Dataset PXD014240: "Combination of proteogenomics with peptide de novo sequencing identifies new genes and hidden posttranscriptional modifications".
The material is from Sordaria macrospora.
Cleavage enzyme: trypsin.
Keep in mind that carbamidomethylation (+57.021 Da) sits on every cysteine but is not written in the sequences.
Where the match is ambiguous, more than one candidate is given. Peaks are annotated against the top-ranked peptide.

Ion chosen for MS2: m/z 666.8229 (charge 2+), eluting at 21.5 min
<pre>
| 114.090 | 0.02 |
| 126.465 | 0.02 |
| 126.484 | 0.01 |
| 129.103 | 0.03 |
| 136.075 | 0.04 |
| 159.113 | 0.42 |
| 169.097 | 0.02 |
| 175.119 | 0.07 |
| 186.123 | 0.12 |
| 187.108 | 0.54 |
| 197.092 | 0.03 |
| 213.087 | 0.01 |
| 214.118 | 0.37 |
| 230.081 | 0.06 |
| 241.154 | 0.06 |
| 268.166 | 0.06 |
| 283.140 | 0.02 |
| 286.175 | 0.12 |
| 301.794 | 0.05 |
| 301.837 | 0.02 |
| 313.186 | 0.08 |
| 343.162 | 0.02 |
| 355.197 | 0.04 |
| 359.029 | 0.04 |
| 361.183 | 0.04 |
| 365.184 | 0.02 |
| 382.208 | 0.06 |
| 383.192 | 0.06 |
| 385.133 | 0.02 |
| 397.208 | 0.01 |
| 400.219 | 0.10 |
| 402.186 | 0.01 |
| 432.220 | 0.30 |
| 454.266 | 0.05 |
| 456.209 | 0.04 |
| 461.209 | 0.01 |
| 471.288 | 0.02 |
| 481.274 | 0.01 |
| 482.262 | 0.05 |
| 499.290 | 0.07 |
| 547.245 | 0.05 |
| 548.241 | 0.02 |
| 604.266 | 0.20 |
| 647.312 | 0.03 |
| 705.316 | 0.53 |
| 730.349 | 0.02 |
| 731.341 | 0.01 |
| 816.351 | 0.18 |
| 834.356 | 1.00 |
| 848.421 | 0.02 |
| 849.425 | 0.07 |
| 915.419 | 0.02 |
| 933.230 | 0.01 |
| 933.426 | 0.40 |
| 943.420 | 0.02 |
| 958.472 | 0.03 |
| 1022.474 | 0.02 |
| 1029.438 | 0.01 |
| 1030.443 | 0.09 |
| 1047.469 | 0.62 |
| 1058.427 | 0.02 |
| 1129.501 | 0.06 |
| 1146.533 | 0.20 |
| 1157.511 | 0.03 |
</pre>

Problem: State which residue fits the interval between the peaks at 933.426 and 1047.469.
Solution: The match is asparagine (N): gap 114.043, residue mass 114.043.

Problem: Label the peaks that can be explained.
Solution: 175.119 y1 +R, 361.183 y3 +GE, 432.220 y4 +A, 547.245 y5 +D, 604.266 y6 +G, 705.316 y7 +T, 834.356 y8 +E, 933.426 y9 +V, 1047.469 y10 +N, 1146.533 y11 +V, 187.108 b2 +SV, 286.175 b3 +V, 400.219 b4 +N, 499.290 b5 +V, 816.351 y8-18, 915.419 y9-18, 1030.443 y10-17, 1129.501 y11-17, 169.097 b2-18, 268.166 b3-18, 382.208 b4-18, 383.192 b4-17, 481.274 b5-18, 482.262 b5-17, 159.113 a2, 471.288 a5, 186.123 int VN-28, 214.118 int VN, 313.186 int VVN, 343.162 int NVE

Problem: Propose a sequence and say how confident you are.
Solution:
1) SVVNVETGDAGER | 0.99

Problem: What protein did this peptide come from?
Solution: Yippee domain-containing protein (SMACR_00114, A0A8S8ZSC5), residues 174 to 186.

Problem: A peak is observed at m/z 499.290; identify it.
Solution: The identity of the m/z 499.290 peak is b5: the first 5 residues (SVVNV), charge 1+.